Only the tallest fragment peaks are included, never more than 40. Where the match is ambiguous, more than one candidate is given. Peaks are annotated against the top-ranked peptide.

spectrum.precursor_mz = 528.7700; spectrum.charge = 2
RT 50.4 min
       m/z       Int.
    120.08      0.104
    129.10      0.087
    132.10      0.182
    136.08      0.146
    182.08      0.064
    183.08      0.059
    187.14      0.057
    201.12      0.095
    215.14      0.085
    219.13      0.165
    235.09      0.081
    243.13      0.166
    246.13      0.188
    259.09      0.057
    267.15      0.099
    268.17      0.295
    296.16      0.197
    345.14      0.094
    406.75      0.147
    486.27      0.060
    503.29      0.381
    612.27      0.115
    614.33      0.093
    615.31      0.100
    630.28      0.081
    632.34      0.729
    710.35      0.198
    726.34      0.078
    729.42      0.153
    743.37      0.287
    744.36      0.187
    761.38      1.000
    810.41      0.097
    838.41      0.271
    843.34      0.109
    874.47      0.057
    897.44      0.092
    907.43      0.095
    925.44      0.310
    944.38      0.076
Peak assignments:
| m/z | ion |
|---|---|
| 132.10 | y1 +L |
| 219.13 | y2 +S |
| 503.29 | y4 +RQ |
| 632.34 | y5 +E |
| 761.38 | y6 +E |
| 874.47 | y7 +I |
| 183.08 | b2 +[Gln->pyro-Glu]-QA |
| 296.16 | b3 +I |
| 710.35 | b6 +EER |
| 838.41 | b7 +Q |
| 925.44 | b8 +S |
| 201.12 | y2-H2O |
| 486.27 | y4-NH3 |
| 614.33 | y5-H2O |
| 615.31 | y5-NH3 |
| 743.37 | y6-H2O |
| 744.36 | y6-NH3 |
| 907.43 | b8-H2O |
| 268.17 | a3 |
| 810.41 | a7 |
| 897.44 | a8 |
| 215.14 | int(IE-CO) |
| 243.13 | int(IE) |
| 259.09 | int(EE) |
Proposed sequence: [Gln->pyro-Glu]-QAIEERQSL - 0.99
Formula: C44H73N13O17; Mass error: +0.7 ppm; Explained intensity: 76%; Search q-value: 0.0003; Protein match: Macrophage-expressed gene 1 protein (MPEG1, Q2M385); Location: 688-696; Measured neutral mass: 1055.525 Da; Residues whose order the peaks leave open: Q1-A2

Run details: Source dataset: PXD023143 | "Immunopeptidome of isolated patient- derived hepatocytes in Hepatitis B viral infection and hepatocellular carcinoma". The sample is from Homo sapiens. Conditions of this sample: extract: HLA-I bound peptides (immunoprecipitation). The samples were not digested with a protease. Instrument used: Orbitrap Fusion Lumos. Fragmentation used: HCD.